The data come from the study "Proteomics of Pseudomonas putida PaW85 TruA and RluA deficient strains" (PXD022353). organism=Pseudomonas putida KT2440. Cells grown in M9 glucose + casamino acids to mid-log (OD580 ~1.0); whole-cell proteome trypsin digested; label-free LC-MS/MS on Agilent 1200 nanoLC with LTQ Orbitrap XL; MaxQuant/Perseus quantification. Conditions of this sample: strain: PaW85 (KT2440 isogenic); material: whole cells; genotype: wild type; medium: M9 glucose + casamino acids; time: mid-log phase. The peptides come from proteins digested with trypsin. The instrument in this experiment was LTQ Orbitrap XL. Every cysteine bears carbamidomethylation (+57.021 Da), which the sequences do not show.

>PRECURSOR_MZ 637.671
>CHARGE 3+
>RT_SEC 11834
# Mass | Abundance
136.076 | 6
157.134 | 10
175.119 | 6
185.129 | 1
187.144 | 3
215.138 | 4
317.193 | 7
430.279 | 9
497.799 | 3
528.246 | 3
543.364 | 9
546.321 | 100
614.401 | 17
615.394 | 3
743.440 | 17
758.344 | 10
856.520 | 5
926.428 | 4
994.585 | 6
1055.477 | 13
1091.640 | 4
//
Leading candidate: YTHALGDPAEIEAILAAR (almost certain, 99%)
Molecular formula: C85H135N23O27; Monoisotopic mass: 1909.9898 Da; Species: Pseudomonas putida; Order not shown by the fragments: Y1-D7, P8-A9
Explained peaks:
175.12: y1+
317.19: y3+
430.28: y4+
543.36: y5+
614.40: y6+
743.44: y7+
856.52: y8+
758.34: b7+
926.43: b9+
1055.48: b10+
528.25: b10++
157.13: int(AL-CO)
185.13: int(AL)
136.08: imm Y